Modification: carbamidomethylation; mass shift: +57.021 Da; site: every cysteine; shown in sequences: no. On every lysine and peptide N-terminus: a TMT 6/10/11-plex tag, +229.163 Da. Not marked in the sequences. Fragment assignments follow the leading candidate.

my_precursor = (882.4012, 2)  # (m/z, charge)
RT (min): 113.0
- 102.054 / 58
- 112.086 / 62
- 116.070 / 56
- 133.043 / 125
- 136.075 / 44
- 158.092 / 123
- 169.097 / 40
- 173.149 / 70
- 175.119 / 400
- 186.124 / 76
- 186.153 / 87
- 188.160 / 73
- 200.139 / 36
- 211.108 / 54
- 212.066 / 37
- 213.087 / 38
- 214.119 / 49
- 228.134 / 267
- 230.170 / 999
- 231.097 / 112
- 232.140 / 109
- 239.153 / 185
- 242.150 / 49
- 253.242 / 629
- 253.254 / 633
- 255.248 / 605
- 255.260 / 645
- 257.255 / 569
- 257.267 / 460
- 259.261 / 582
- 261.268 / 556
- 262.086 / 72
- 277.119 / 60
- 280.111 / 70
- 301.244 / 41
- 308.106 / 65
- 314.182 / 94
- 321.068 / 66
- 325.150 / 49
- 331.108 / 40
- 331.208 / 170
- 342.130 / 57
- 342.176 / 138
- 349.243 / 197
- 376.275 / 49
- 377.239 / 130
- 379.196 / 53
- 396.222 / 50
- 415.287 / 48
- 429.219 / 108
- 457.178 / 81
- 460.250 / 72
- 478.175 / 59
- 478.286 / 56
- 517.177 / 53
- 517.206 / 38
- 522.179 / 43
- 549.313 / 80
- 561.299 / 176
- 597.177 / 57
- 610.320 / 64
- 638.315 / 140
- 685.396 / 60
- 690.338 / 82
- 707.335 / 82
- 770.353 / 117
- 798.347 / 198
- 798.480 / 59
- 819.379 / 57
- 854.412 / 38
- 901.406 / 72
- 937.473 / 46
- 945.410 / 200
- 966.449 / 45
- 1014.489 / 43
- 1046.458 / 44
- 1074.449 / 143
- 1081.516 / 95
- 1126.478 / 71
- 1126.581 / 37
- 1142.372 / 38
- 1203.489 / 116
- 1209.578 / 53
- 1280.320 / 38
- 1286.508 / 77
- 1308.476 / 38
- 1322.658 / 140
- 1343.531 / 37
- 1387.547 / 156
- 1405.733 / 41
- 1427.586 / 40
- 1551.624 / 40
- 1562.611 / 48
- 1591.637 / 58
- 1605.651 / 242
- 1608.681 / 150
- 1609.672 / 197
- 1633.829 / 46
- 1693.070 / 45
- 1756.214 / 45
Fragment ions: 102.05 immonium E, 112.09 immonium R-NH3, 133.04 immonium C(cam), 158.09 y1-NH3, 175.12 y1, 230.17 whole tag, 232.14 y2, 314.18 y3-NH3, 331.21 y3, 349.24 a1, 377.24 b1, 460.25 y4, 478.29 b2, 561.30 y5, 597.18 internal CCFE, 610.32 a3, 638.32 b3, 690.34 y6, 770.35 a4, 798.35 b4, 819.38 y7, 945.41 b5, 966.45 y8, 1046.46 a6, 1074.45 b6, 1126.48 y9, 1203.49 b7, 1286.51 y10, 1387.55 y11
Candidate: FTCCFEETEVGR
Confidence: confident
Modified residues: only the fixed ones; Molecular formula: C72[13C]4H115N18[15N]O25S2; Precursor neutral mass: 1762.788 Da; Order not shown by the fragments: none

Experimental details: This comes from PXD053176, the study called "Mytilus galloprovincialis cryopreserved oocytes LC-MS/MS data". Species sampled: Mytilus galloprovincialis. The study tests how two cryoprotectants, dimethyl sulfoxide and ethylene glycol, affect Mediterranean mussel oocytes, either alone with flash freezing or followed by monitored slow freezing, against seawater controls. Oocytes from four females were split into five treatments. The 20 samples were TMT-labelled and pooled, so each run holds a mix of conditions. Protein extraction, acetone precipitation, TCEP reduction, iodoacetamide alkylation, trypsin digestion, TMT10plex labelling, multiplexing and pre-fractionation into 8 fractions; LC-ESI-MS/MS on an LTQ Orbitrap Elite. Recorded for this sample: material: oocytes; multiplexed conditions: seawater control, DMSO 1.5 M, ethylene glycol 1.5 M, each cryoprotectant with flash freezing or monitored slow freezing; fraction: 3. Digested with trypsin. Spectra from LTQ Orbitrap Elite.